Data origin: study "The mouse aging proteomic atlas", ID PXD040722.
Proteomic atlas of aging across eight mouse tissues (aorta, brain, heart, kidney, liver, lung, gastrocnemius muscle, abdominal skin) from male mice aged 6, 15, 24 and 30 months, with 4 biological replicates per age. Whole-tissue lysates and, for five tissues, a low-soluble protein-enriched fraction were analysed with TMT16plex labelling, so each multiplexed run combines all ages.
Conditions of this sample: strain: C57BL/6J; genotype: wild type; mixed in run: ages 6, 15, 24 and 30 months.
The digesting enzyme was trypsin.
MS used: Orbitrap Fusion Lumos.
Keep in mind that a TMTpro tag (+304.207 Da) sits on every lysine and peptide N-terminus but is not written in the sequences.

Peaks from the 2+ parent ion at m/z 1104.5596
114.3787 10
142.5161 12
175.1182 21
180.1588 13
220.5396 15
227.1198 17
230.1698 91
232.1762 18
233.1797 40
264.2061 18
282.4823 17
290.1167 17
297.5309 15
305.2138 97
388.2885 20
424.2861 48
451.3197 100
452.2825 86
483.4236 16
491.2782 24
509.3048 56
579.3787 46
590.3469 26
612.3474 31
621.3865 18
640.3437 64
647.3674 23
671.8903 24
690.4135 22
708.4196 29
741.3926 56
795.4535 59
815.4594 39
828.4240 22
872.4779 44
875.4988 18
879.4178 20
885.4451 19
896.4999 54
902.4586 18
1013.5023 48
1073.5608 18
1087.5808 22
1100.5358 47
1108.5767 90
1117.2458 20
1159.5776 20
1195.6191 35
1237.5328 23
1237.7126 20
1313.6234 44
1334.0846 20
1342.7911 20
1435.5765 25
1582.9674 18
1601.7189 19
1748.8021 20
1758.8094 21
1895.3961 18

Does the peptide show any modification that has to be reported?
No, there is none to report.

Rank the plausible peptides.
  FGMTSGQSPDTSEQK [very strong]

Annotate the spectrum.
  451.3197 y1
  305.2138 whole tag
  1108.5767 y7
  452.2825 b1
  640.3437 b3
  795.4535 y4
  741.3926 b4
  509.3048 b2
  896.4999 y5
  1013.5023 b7
  424.2861 a1
  1100.5358 b8
  579.3787 y2
  1195.6191 y8
  612.3474 a3
  708.4196 y3
  690.4135 y3-H2O
  828.4240 b5
  885.4451 b6
  290.1167 int GMT

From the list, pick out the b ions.
b1, b2, b3, b4, b5, b6, b7 and b8.

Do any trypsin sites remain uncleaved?
No.

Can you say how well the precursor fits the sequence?
Calc. m/z 1104.5585, error +1.0 ppm.

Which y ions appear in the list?
y1, y2, y3, y4, y5, y7 and y8.